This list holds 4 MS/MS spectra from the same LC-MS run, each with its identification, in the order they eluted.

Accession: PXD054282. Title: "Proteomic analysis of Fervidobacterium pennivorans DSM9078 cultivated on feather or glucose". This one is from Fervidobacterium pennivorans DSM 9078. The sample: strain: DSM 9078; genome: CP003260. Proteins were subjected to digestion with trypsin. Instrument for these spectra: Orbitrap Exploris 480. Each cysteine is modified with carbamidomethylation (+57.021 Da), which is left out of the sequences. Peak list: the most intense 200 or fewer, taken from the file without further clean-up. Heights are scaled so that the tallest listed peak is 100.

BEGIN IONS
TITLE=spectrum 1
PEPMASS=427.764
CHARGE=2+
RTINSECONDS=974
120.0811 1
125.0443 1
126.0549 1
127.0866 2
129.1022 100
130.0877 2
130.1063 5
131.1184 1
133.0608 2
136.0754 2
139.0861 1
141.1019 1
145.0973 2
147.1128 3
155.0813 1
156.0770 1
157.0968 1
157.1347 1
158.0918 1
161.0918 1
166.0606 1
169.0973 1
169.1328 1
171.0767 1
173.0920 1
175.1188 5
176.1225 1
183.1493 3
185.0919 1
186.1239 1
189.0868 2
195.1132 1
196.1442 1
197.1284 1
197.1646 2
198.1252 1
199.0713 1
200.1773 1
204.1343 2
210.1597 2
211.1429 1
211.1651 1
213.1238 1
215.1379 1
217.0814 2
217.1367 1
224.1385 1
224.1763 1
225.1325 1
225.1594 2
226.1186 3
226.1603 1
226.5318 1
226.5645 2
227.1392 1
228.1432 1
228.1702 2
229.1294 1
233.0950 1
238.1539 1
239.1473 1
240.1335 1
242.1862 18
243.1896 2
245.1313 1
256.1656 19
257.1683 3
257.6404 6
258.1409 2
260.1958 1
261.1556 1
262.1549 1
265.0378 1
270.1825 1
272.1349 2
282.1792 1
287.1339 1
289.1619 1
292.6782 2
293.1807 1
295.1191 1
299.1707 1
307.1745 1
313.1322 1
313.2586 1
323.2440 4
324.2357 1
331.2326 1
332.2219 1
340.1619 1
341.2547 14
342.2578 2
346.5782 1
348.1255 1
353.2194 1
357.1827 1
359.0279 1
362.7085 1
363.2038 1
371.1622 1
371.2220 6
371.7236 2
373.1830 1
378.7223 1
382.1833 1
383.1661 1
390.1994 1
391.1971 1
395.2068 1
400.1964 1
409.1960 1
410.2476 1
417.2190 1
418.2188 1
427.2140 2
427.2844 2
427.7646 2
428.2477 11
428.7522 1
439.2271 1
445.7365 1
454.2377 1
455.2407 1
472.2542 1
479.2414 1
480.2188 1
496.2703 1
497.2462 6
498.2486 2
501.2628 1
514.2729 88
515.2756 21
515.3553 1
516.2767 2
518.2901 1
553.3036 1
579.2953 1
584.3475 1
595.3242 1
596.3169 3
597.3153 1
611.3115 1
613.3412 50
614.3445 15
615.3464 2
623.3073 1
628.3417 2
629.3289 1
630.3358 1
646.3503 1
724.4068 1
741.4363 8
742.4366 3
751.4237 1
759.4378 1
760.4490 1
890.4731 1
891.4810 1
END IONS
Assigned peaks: 175.12 (y1 +R) | 289.16 (y2 +N) | 417.22 (y3 +Q) | 514.27 (y4 +P) | 257.64 (y4 2+) | 613.34 (y5 +V) | 307.17 (y5 2+) | 741.44 (y6 +K) | 371.22 (y6 2+) | 242.19 (b2 +IK) | 341.25 (b3 +V) | 158.09 (y1-NH3) | 272.13 (y2-NH3) | 400.20 (y3-NH3) | 497.25 (y4-NH3) | 596.32 (y5-NH3) | 724.41 (y6-NH3) | 362.71 (y6-NH3 2+) | 224.18 (b2-H2O) | 225.16 (b2-NH3) | 323.24 (b3-H2O) | 211.14 (b4-NH3 2+) | 313.26 (a3) | 427.76 (p 2+) | 169.13 (internal VP-CO) | 197.13 (internal VP) | 198.13 (internal PQ-CO) | 200.18 (internal KV-CO) | 226.12 (internal PQ) | 228.17 (internal KV) | 340.16 (internal PQN) | 439.23 (internal VPQN) | 176.12 (y1 isotope) | 226.16 (b2-NH3 isotope) | 243.19 (b2 isotope) | 258.14 (y4 2+ isotope) | 342.26 (b3 isotope) | 371.72 (y6 2+ isotope) | 418.22 (y3 isotope) | 498.25 (y4-NH3 isotope) | 515.28 (y4 isotope) | 516.28 (y4 2nd isotope) | 597.32 (y5-NH3 isotope) | 614.34 (y5 isotope) | 615.35 (y5 2nd isotope) | 742.44 (y6 isotope)
Candidate: IKVPQNR [almost certain, 99%]
PTMs: none
Monoisotopic mass: 853.5134 Da
Residues whose order the peaks leave open: none

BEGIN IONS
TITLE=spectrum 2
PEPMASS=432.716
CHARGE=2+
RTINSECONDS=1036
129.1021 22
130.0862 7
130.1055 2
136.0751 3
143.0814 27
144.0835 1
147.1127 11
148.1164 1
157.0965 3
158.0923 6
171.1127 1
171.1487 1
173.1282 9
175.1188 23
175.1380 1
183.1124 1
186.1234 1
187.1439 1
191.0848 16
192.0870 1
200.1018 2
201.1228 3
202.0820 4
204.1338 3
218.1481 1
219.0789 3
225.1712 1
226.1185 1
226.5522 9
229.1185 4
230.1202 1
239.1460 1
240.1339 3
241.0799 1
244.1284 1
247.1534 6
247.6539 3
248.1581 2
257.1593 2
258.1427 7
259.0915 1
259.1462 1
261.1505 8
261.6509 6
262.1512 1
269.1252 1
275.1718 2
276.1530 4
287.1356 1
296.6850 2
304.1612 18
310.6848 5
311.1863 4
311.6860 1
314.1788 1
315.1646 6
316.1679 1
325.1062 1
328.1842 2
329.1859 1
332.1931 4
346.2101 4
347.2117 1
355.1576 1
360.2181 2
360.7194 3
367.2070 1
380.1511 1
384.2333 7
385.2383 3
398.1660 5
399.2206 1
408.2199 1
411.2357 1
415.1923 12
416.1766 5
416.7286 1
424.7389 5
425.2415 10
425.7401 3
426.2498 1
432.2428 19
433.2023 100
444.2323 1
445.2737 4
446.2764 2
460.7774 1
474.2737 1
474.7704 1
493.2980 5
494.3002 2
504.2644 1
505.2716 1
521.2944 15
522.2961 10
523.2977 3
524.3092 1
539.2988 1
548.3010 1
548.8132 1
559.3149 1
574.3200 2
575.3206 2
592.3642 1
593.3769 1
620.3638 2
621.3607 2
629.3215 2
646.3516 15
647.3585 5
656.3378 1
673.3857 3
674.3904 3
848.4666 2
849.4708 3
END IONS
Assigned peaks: 147.11 (y1 +K) | 204.13 (y2 +G) | 332.19 (y3 +Q) | 445.27 (y4 +L) | 559.31 (y5 +N) | 646.35 (y6 +S) | 219.08 (b2 +SM) | 129.10 (y1-H2O) | 130.09 (y1-NH3) | 186.12 (y2-H2O) | 314.18 (y3-H2O) | 315.16 (y3-NH3) | 629.32 (y6-NH3) | 191.08 (a2) | 130.11 (y1-H2O isotope) | 148.12 (y1 isotope) | 192.09 (a2 isotope) | 316.17 (y3-NH3 isotope) | 446.28 (y4 isotope) | 647.36 (y6 isotope)
Candidate: SMSNLQGK [almost certain, 99%]
PTMs: none
Monoisotopic mass: 863.4171 Da
Residues whose order the peaks leave open: S1-M2
Probable co-eluting peptide: RINHVVEVAQK [z=3] - 275.17 (y2) | 346.21 (y3) | 384.23 (b3) | 521.29 (b4) | 574.32 (y5) | 620.36 (b5) | 673.39 (y6) | 848.47 (b7)

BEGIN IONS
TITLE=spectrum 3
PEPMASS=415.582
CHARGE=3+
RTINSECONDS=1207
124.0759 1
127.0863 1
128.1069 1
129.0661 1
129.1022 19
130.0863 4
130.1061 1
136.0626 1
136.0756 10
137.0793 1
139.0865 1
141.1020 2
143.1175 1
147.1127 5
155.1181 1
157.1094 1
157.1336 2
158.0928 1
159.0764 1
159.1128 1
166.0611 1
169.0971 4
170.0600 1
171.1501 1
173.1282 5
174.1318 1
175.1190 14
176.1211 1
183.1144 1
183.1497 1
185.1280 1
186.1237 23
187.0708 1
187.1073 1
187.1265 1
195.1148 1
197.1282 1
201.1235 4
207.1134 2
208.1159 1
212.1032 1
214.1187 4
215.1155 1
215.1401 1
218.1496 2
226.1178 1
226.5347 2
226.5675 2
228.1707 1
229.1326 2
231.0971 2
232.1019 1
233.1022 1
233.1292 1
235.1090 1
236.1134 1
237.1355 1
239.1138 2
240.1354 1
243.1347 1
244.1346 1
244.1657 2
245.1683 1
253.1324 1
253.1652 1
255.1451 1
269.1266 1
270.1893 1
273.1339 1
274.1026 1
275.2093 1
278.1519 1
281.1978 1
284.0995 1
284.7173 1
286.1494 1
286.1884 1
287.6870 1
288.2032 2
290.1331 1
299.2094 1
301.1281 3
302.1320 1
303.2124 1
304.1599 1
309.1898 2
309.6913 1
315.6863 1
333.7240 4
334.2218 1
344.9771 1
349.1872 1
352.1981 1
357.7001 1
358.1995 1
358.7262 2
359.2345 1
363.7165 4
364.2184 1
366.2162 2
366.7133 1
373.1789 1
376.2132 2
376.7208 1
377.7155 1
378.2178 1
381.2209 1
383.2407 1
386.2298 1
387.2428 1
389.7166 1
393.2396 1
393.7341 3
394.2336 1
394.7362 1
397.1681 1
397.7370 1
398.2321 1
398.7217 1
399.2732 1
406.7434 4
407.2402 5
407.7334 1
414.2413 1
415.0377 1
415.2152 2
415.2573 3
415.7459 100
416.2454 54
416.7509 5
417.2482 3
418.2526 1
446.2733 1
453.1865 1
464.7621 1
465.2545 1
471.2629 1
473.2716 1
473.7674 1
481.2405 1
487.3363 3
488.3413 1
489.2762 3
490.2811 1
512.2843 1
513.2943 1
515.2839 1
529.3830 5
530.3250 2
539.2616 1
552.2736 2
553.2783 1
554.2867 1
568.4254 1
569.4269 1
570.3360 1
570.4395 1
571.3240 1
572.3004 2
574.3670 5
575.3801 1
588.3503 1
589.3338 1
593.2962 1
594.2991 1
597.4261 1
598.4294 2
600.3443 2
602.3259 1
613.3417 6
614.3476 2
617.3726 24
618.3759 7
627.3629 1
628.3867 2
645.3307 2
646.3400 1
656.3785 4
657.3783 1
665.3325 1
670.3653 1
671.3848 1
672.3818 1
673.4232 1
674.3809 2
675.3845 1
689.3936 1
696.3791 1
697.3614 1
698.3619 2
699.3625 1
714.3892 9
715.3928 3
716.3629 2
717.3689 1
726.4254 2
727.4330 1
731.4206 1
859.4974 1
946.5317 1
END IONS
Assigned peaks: 147.11 (y1 +K) | 303.21 (y2 +R) | 487.34 (y4 +AI) | 574.37 (y5 +S) | 287.69 (y5 2+) | 859.50 (y8 +GEV) | 946.53 (y9 +S) | 473.77 (y9 2+) | 186.12 (b2 +GK) | 299.21 (b3 +L) | 572.30 (b6 +SGE) | 129.10 (y1-H2O) | 130.09 (y1-NH3) | 286.19 (y2-NH3) | 399.27 (y3-NH3) | 464.76 (y9-H2O 2+) | 465.25 (y9-NH3 2+) | 169.10 (b2-NH3) | 281.20 (b3-H2O) | 141.10 (b3-H2O 2+) | 554.29 (b6-H2O) | 274.10 (internal SGE) | 130.11 (y1-H2O isotope) | 187.13 (b2 isotope) | 488.34 (y4 isotope)
Candidate: GKLSGEVSAIRK [almost certain, 99%]
PTMs: none
Monoisotopic mass: 1243.7248 Da
Residues whose order the peaks leave open: G1-K2, G5-E6, A9-I10

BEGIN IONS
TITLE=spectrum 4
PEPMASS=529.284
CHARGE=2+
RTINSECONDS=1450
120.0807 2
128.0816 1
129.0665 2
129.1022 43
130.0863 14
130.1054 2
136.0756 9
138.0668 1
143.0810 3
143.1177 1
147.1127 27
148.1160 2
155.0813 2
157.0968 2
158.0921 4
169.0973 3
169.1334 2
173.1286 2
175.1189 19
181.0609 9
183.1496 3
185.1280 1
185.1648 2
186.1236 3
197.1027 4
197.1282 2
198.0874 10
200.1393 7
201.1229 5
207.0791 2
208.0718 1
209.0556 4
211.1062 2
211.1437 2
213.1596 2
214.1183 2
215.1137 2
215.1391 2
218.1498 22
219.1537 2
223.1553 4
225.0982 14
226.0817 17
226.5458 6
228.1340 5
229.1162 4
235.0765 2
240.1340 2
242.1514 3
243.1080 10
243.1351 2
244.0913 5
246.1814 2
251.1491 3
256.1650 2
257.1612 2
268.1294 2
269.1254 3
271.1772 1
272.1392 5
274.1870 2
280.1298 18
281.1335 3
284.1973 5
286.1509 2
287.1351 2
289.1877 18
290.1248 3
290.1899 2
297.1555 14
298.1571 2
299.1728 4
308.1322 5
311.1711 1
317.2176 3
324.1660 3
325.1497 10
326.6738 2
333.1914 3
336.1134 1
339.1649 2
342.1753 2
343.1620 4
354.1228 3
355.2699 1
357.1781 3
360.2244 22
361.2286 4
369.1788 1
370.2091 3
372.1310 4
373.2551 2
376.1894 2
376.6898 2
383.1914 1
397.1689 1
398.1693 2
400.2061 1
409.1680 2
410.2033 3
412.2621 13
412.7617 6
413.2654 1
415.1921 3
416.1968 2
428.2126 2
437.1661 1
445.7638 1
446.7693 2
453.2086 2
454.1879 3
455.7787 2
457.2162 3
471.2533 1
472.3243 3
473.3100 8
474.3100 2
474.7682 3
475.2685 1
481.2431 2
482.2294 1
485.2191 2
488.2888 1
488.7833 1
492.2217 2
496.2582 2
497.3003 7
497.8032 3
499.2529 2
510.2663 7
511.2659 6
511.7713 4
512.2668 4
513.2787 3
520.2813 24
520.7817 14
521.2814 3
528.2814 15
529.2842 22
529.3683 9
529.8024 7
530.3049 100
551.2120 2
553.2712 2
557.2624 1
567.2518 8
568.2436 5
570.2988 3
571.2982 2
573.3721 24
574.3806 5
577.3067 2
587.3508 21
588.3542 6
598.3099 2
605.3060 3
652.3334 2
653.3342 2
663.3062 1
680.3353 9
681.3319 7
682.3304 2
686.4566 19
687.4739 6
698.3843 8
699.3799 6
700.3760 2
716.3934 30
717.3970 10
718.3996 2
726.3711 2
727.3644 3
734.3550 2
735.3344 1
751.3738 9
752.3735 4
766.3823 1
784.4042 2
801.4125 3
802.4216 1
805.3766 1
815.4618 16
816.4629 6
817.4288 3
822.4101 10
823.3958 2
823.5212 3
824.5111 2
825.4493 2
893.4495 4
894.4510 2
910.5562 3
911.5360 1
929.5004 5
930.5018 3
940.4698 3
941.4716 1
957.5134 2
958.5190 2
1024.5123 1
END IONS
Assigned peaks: 147.11 (y1 +K) | 218.15 (y2 +A) | 289.19 (y3 +A) | 360.22 (y4 +A) | 473.31 (y5 +I) | 587.35 (y6 +N) | 716.39 (y7 +E) | 815.46 (y8 +V) | 929.50 (y9 +N) | 243.11 (b2 +QN) | 342.18 (b3 +V) | 129.10 (y1-H2O) | 130.09 (y1-NH3) | 200.14 (y2-H2O) | 201.12 (y2-NH3) | 271.18 (y3-H2O) | 698.38 (y7-H2O) | 225.10 (b2-H2O) | 226.08 (b2-NH3) | 324.17 (b3-H2O) | 325.15 (b3-NH3) | 453.21 (b4-H2O) | 454.19 (b4-NH3) | 567.25 (b5-H2O) | 680.34 (b6-H2O) | 751.37 (b7-H2O) | 822.41 (b8-H2O) | 823.40 (b8-NH3) | 893.45 (b9-H2O) | 215.11 (a2) | 520.28 (p-H2O 2+) | 529.28 (p 2+) | 143.08 (internal AA) | 185.13 (internal IA) | 186.12 (internal NV-CO) | 211.11 (internal VE-H2O) | 214.12 (internal NV) | 228.13 (internal NI) | 229.12 (internal VE) | 244.09 (internal EN) | 256.17 (internal IAA) | 299.17 (internal NIA) | 339.16 (internal ENI-H2O) | 343.16 (internal NVE) | 357.18 (internal ENI) | 370.21 (internal NIAA) | 428.21 (internal ENIA) | 130.11 (y1-H2O isotope) | 148.12 (y1 isotope) | 219.15 (y2 isotope) | 290.19 (y3 isotope) | 361.23 (y4 isotope) | 474.31 (y5 isotope) | 520.78 (p-H2O 2+ isotope) | 521.28 (p-H2O 2+ 2nd isotope) | 588.35 (y6 isotope) | 717.40 (y7 isotope) | 718.40 (y7 2nd isotope) | 752.37 (b7-H2O isotope) | 816.46 (y8 isotope) | 894.45 (b9-H2O isotope) | 930.50 (y9 isotope)
Candidate: QNVENIAAAK [almost certain, 99%]
PTMs: none
Monoisotopic mass: 1056.5564 Da
Residues whose order the peaks leave open: none